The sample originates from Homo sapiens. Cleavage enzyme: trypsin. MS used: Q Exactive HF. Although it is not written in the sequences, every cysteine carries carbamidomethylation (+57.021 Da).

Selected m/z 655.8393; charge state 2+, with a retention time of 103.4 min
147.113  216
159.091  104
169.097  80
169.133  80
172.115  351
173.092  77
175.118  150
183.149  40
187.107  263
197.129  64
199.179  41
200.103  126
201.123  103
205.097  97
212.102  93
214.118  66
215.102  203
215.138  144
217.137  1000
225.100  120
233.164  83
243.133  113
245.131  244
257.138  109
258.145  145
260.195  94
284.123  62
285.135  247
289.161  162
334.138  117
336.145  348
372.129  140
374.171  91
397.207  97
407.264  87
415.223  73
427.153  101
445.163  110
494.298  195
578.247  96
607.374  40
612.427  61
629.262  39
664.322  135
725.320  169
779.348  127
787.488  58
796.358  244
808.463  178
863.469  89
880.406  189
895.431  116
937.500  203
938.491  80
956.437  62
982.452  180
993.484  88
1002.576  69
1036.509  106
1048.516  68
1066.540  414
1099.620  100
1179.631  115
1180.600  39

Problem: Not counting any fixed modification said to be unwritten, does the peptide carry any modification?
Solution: No, none to report.

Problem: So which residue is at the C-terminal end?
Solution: K (lysine).

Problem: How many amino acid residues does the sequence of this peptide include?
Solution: The peptide has 11 residues.

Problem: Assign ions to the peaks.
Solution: 147.113 is y(1) +K, 260.195 is y(2) +L, 407.264 is y(3) +F, 494.298 is y(4) +S, 607.374 is y(5) +L, 808.463 is y(7) +SN, 937.500 is y(8) +E, 1066.540 is y(9) +E, 1179.631 is y(10) +L, 245.131 is b(2) +ML, 374.171 is b(3) +E, 1048.516 is y(9)-18, 217.137 is a(2)

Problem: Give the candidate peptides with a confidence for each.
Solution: MLEESNLSFLK (prob. 99%)

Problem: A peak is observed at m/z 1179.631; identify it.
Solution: The ion observed at m/z 1179.631 is y(10). It represents the last 10 residues (LEESNLSFLK), charge 1+.